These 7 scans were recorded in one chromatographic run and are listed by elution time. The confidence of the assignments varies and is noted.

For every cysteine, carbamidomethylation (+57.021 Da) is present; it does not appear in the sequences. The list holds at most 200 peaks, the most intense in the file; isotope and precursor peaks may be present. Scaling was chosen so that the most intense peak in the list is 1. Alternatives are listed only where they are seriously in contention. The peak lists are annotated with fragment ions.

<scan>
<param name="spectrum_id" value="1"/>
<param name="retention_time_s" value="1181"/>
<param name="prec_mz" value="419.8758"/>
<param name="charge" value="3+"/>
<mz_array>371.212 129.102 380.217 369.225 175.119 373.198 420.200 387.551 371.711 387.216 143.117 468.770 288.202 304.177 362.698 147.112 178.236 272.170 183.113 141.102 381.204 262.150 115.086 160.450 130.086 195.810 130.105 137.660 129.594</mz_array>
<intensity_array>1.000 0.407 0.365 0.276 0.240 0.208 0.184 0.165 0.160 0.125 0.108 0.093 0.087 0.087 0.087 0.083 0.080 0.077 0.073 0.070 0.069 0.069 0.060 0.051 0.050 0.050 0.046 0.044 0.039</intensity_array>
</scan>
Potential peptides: no reliable match

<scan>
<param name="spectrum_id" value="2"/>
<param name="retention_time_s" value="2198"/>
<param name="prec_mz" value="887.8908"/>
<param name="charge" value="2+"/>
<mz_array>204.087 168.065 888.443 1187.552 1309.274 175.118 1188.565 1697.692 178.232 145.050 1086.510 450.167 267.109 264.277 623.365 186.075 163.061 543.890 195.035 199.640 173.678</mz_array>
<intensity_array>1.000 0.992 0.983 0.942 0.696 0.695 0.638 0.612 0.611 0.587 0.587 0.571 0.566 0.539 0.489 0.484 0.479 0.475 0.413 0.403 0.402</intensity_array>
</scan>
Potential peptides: no confident match

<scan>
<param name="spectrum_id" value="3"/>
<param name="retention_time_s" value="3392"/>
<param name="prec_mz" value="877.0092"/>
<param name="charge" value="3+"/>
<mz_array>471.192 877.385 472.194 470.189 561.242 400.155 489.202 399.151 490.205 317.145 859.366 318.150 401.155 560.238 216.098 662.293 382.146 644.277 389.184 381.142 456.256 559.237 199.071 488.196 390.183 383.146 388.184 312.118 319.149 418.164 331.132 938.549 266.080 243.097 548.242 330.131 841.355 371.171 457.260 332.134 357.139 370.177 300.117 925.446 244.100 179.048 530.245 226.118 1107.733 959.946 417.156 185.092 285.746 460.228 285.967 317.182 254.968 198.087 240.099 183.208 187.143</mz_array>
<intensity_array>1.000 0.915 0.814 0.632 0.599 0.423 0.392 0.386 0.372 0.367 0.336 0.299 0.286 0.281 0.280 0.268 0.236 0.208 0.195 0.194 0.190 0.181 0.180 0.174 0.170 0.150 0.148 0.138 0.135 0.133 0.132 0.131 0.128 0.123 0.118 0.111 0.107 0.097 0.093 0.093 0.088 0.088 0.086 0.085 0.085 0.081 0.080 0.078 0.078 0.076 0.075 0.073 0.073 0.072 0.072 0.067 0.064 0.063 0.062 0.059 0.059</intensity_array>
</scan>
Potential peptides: not identified

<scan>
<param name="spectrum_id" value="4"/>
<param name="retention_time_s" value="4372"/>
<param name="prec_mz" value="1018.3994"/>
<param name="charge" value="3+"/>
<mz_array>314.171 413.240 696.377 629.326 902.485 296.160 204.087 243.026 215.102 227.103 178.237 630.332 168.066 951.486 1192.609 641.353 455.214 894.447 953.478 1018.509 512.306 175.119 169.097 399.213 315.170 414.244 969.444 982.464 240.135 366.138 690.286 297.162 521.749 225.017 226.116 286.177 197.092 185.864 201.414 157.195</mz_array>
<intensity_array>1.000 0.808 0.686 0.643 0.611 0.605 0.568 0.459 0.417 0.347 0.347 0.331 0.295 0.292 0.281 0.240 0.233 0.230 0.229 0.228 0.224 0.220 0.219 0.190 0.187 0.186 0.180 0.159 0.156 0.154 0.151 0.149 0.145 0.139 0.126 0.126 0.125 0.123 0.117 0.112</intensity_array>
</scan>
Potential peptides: no confident match

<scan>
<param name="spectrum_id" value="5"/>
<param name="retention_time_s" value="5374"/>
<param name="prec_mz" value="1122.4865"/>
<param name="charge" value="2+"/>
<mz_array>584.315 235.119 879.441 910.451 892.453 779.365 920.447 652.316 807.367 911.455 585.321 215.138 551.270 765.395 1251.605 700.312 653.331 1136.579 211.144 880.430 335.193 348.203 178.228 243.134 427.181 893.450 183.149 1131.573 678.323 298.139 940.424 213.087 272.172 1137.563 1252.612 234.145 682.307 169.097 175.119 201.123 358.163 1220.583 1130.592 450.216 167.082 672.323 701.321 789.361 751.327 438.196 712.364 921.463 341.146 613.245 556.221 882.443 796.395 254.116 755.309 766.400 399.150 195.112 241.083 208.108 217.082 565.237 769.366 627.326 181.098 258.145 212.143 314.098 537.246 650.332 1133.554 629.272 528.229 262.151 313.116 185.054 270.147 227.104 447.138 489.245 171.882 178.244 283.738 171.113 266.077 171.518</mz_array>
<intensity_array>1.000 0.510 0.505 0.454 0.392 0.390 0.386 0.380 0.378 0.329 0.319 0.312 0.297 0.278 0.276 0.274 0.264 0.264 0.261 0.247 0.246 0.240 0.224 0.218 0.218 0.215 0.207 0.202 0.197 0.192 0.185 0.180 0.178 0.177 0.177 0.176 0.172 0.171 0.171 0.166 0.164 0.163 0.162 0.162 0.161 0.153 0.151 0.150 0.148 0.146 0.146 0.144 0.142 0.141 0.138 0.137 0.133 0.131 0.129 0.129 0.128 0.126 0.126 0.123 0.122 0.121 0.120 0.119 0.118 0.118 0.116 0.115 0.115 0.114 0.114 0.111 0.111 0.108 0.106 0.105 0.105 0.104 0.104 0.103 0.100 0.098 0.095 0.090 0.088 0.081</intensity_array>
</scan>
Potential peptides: no peptide assigned

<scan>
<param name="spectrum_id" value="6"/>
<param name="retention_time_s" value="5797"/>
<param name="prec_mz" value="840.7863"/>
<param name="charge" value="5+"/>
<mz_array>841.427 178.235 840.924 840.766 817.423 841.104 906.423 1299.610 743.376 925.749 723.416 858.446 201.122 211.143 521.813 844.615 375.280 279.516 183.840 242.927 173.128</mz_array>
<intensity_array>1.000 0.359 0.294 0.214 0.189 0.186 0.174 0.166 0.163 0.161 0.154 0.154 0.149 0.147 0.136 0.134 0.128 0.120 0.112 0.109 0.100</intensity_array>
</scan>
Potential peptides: unknown

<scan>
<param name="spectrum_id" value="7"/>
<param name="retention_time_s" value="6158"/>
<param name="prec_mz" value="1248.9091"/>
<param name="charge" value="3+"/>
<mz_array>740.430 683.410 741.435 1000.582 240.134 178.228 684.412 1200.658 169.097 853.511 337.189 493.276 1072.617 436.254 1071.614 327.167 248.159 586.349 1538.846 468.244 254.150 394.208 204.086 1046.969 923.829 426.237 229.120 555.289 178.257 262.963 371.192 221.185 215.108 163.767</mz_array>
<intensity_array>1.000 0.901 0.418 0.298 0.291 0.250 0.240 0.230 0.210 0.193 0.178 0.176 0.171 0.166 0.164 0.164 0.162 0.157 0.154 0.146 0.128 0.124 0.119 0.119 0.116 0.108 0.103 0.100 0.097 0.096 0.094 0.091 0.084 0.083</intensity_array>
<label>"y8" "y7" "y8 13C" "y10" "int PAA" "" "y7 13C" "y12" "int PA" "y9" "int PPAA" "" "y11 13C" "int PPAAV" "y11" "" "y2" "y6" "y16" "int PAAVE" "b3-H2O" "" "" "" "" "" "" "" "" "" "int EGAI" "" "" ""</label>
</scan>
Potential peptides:
1) ASLNPFDEDDLSS(+79.97)PTEGAIS(+79.97)PAAVEAFLGPPAAVTK (uncertain, 40%)
2) ASLNPFDEDDLS(+79.97)SPTEGAIS(+79.97)PAAVEAFLGPPAAVTK (outside chance, 10%)
3) ASLNPFDEDDLS(+79.97)S(+79.97)PTEGAISPAAVEAFLGPPAAVTK (outside chance, 10%)
4) AS(+79.97)LNPFDEDDLSSPTEGAIS(+79.97)PAAVEAFLGPPAAVTK (outside chance, 10%)
Too few site-determining ions to place the modification firmly.

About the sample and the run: Organism: Mus musculus. Protease: trypsin. Acquisition details: instrument Orbitrap Fusion Lumos, fragmentation HCD.